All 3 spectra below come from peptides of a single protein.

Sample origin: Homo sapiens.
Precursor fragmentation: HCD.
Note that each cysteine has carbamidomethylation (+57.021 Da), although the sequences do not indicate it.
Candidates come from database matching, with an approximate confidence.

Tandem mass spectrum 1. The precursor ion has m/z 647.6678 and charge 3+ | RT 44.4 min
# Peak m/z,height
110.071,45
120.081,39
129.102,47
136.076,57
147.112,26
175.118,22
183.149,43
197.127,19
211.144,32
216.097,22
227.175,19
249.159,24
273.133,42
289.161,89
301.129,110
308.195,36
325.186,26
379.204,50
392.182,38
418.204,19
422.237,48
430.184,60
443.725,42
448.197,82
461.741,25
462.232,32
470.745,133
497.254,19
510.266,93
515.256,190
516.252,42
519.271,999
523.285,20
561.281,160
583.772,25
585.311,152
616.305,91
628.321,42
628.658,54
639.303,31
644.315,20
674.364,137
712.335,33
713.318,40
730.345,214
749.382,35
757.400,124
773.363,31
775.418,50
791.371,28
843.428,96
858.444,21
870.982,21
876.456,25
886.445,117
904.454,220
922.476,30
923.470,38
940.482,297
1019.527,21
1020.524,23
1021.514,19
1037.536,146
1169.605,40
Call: HYFLLTEPPLNTPENR (0.99)
Ion assignments: y1 at 175.118 | y2 at 289.161 | y3 at 418.204 | y4 at 515.256 | y5 at 616.305 | y6 at 730.345 | y7 at 843.428 | y8 at 940.482 | y8++ at 470.745 | y9 at 1037.536 | y9++ at 519.271 | b2 at 301.129 | b3 at 448.197 | b4 at 561.281 | b5 at 674.364 | b6 at 775.418 | b7 at 904.454 | y6-H2O at 712.335 | y6-NH3 at 713.318 | y8-H2O at 922.476 | y8-H2O++ at 461.741 | y8-NH3++ at 462.232 | y9-H2O at 1019.527 | y9-H2O++ at 510.266 | b3-H2O at 430.184 | b6-H2O at 757.400 | b6-H2O++ at 379.204 | b7-H2O at 886.445 | b7-H2O++ at 443.725 | a2 at 273.133 | a7 at 876.456 | internal-PL-CO at 183.149 | internal-PL at 211.144 | internal-NT at 216.097 | internal-LL at 227.175 | internal-PPL at 308.195 | internal-PLN at 325.186 | internal-PPLN at 422.237 | internal-PPLNT at 523.285 | imm(H) at 110.071 | imm(F) at 120.081 | imm(Y) at 136.076 | y9-H2O iso1 at 1020.524

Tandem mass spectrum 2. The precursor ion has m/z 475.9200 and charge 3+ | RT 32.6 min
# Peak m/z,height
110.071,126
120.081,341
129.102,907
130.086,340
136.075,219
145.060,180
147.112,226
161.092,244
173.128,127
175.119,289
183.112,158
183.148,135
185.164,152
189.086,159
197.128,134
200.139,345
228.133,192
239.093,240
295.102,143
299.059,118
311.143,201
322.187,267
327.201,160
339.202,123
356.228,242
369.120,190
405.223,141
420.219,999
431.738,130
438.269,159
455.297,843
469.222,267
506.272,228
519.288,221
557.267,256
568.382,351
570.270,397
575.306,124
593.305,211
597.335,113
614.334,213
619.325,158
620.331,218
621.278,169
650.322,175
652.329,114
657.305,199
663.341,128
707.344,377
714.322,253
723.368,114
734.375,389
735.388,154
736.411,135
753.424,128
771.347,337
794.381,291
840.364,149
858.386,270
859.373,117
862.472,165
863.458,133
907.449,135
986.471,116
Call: KNIVLSGGSTM[Oxidation]FR (0.99)
Ion assignments: y1 at 175.119 | y2 at 322.187 | y3 at 469.222 | y4 at 570.270 | y5 at 657.305 | y6 at 714.322 | y7 at 771.347 | y8 at 858.386 | b3 at 356.228 | b4 at 455.297 | b5 at 568.382 | y3-CH4SO at 405.223 | y4-CH4SO at 506.272 | y5-CH4SO at 593.305 | y6-CH4SO at 650.322 | y7-CH4SO at 707.344 | y8-CH4SO at 794.381 | y8-H2O at 840.364 | b3-NH3 at 339.202 | b4-NH3 at 438.269 | internal-NIV at 327.201 | imm(F) at 120.081

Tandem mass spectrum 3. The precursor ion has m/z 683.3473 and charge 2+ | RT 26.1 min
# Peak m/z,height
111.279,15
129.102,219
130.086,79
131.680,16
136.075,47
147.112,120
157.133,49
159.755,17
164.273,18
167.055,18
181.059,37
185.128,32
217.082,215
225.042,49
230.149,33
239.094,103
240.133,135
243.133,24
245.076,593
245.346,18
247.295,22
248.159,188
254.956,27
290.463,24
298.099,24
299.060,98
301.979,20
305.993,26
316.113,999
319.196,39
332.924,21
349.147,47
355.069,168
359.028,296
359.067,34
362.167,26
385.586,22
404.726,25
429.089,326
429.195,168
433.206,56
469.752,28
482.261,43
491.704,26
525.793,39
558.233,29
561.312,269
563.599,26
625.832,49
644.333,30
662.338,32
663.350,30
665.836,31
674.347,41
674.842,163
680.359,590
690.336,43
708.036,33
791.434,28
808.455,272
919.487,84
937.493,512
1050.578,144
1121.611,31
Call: DEAIEKPTYATK (0.99)
Ion assignments: y1 at 147.112 | y2 at 248.159 | y3 at 319.196 | y4 at 482.261 | y6 at 680.359 | y7 at 808.455 | y7++ at 404.726 | y8 at 937.493 | y9 at 1050.578 | y9++ at 525.793 | y10 at 1121.611 | y10++ at 561.312 | y11++ at 625.832 | b2 at 245.076 | b3 at 316.113 | b4 at 429.195 | b5 at 558.233 | y1-H2O at 129.102 | y1-NH3 at 130.086 | y2-H2O at 230.149 | y7-NH3 at 791.434 | y8-H2O at 919.487 | b3-H2O at 298.099 | a2 at 217.082 | parent-H2O++ at 674.347 | internal-AI-CO at 157.133 | internal-AI at 185.128 | internal-IE at 243.133 | internal-PTY at 362.167 | internal-PTYA at 433.206 | imm(Y) at 136.075

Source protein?
Actin-related protein 3 (ACTR3, P61158).

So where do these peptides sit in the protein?
DEAIEKPTYATK (64-75), HYFLLTEPPLNTPENR (108-123), KNIVLSGGSTMFR (317-329).

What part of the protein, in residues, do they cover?
Together they cover 41 out of 418 residues (10%).